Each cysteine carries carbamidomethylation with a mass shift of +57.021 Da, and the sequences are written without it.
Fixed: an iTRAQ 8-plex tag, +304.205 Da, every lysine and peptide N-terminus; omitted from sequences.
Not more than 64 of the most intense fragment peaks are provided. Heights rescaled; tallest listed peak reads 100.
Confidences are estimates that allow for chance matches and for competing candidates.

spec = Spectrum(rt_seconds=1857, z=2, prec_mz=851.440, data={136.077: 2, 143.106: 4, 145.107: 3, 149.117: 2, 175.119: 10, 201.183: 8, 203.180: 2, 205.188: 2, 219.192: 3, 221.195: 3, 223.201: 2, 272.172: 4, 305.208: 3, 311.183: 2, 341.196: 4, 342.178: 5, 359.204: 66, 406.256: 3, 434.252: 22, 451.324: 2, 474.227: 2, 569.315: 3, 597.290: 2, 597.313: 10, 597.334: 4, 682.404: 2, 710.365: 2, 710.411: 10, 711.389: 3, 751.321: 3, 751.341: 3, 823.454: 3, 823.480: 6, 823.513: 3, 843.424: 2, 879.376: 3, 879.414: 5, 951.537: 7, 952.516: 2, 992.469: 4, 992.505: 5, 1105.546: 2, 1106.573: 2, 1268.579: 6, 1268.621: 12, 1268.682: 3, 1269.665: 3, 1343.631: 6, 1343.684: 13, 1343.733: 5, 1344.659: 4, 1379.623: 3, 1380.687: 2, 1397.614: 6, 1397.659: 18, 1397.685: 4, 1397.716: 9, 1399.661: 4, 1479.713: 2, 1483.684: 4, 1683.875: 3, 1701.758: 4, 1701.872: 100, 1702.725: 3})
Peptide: EYLLQYNDPSR, probability 0.99
Mods: only the fixed ones | Molecular formula: C69[13C]7H116N19[15N]O24 | Theoretical neutral mass: 1700.8677 Da | Intensity explained: 64% | Bonds covered: 8 of 10 | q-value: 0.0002 | Protein's organism: Felis catus | Measured neutral mass: 1700.865 Da
Peak assignments: 175.119: y1, 359.204: y3, 474.227: y4, 751.341: y6, 879.376: y7, 992.469: y8, 1105.546: y9, 1268.621: y10, 434.252: b1, 597.313: b2, 710.411: b3, 823.480: b4, 951.537: b5, 1343.684: b8, 341.196: y3-H2O, 342.178: y3-NH3, 406.256: a1, 569.315: a2, 682.404: a3, 1701.872: precursor, 136.077: imm Y, 305.208: tag ion

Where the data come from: The sample was taken from Felis catus. Sample conditions: time: 7 days post-infection. Protein digestion was performed with trypsin. Source instrument: TripleTOF 5600.